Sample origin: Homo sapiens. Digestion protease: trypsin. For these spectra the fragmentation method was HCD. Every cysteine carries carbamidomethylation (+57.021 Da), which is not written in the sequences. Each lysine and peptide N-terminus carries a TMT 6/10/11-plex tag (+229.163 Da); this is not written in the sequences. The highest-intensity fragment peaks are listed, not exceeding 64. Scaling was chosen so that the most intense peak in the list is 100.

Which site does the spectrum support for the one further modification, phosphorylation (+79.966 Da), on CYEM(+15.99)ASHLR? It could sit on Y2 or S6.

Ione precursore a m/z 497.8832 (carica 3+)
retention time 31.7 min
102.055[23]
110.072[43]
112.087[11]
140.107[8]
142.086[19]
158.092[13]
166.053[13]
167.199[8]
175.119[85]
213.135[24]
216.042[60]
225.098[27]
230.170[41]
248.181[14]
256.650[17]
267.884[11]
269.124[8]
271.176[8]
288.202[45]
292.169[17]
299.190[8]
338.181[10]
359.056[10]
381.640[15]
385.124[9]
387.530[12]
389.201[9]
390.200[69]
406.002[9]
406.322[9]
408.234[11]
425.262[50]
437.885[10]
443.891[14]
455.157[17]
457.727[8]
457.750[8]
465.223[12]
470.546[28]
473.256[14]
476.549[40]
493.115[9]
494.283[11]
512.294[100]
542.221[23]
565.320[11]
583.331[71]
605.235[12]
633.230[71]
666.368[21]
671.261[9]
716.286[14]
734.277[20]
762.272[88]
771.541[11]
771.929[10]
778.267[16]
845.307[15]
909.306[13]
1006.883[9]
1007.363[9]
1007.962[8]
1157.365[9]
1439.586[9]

The location is Y2: CY(+79.97)EM(+15.99)ASHLR. y4 at 512.294, y5 at 583.331 and b3 at 762.272: consistent with Y2, not with S6.

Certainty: high, 99%
Peaks accounted for:
immonium E 102.055
immonium H 110.072
immonium R-NH3 112.087
y1-NH3 158.092
y1 175.119
y3^2 213.135
immonium Y(ph) 216.042
internal SH 225.098
intact tag 230.170
y4^2 256.650
y2-NH3 271.176
y2 288.202
y5^2 292.169
internal SHL 338.181
b1 390.200
y3-NH3 408.234
y3 425.262
precursor-H3PO4^3 465.223
precursor-CH4SO^3 476.549
y4-H2O 494.283
y4 512.294
y5-H2O 565.320
y5 583.331
a2 605.235
b2 633.230
y6-CH4SO 666.368
a3 734.277
b3 762.272
b4-CH4SO 845.307
b4 909.306